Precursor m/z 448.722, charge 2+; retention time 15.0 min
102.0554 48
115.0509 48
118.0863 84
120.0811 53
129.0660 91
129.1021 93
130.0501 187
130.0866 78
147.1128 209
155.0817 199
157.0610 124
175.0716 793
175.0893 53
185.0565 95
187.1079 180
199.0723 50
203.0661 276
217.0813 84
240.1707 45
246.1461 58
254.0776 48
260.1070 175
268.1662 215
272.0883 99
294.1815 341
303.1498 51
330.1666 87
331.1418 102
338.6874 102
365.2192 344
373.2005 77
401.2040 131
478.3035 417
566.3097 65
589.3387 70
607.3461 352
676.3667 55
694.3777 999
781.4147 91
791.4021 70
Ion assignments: {"y1+ +K": 147.1128, "y2+ +F": 294.1815, "y3+ +A": 365.2192, "y4+ +L": 478.3035, "y5+ +E": 607.3461, "y6+ +S": 694.3777, "y7+ +S": 781.4147, "b2+ +DS": 203.0661, "y1-H2O+": 129.1021, "y1-NH3+": 130.0866, "y5-H2O+": 589.3387, "y6-H2O+": 676.3667, "y6-H2O++": 338.6874, "b2-H2O+": 185.0565, "b3-H2O+": 272.0883, "a2+": 175.0716, "internal-SE-H2O": 199.0723, "internal-SE": 217.0813, "internal-SEL": 330.1666, "internal-SELA": 401.2040, "Imm-E": 102.0554, "Imm-F": 120.0811}
Top hit: DSSELAFK
Certainty: 99%
Mods: none; Molecular formula: C39H61N9O15; Bonds covered: 7 of 7; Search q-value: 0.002; Observed mass: 895.429 Da

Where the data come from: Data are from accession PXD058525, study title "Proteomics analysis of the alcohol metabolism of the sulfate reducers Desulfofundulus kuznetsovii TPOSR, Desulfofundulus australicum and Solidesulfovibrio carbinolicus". Protease for the digest: trypsin. The mass spectrometer used was Orbitrap Exploris 480, with HCD as the fragmentation method.